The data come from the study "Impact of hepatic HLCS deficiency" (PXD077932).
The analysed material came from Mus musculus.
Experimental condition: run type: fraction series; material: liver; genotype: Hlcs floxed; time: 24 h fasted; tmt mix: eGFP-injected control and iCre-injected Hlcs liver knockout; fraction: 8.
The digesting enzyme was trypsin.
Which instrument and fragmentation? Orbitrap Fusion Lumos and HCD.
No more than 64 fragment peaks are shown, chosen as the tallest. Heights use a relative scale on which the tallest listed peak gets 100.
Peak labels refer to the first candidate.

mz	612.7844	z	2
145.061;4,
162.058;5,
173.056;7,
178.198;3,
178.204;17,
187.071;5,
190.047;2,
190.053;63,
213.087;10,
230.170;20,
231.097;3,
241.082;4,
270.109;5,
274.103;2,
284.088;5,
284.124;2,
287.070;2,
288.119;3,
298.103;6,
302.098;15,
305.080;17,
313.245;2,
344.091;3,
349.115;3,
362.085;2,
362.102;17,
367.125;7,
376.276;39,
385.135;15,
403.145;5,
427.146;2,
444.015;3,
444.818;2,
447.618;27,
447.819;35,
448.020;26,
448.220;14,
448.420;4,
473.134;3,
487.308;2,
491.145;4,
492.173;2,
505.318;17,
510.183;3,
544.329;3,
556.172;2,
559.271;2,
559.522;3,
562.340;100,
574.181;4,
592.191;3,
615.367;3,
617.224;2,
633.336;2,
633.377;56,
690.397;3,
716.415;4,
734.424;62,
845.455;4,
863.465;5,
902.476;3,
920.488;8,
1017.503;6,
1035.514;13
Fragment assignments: 376.276 y1 +K[TMT6plex] | 505.318 y2 +E | 562.340 y3 +G | 633.377 y4 +A | 734.424 y5 +T | 863.465 y6 +E | 920.488 y7 +G | 1035.514 y8 +D | 190.053 b1 +[Acetyl]-M[Oxidation] | 305.080 b2 +D | 362.102 b3 +G | 491.145 b4 +E | 592.191 b5 +T | 487.308 y2-H2O | 544.329 y3-H2O | 615.367 y4-H2O | 716.415 y5-H2O | 845.455 y6-H2O | 902.476 y7-H2O | 1017.503 y8-H2O | 241.082 b2-CH4SO | 287.070 b2-H2O | 298.103 b3-CH4SO | 344.091 b3-H2O | 427.146 b4-CH4SO | 473.134 b4-H2O | 574.181 b5-H2O | 162.058 a1 | 145.061 DG-CO internal | 173.056 DG internal | 187.071 GE internal | 213.087 ET-H2O internal | 231.097 ET internal | 270.109 GET-H2O internal | 284.088 DGE-H2O internal | 288.119 GET internal | 302.098 DGE internal | 403.145 DGET internal | 230.170 whole tag
Hits:
#1 [Acetyl]-M[Oxidation]DGETAGEK[TMT6plex] (0.99)
PTMs: acetylation on the N-terminus, oxidation on M1 and a TMT 6/10/11-plex tag on K9 | Elemental formula: C46[13C]4H82N11[15N]O21S | Calculated mass: 1223.5543 Da | Precursor mass error: -0.0 ppm | Bond coverage: 8 of 8 | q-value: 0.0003 | Source protein: MAP kinase-activated protein kinase 3 (Mapkapk3, Q3UMW7) | Protein positions: 1-9 | Taxon: Mus musculus | Neutral mass: 1223.554 Da | Residues whose order the peaks leave open: none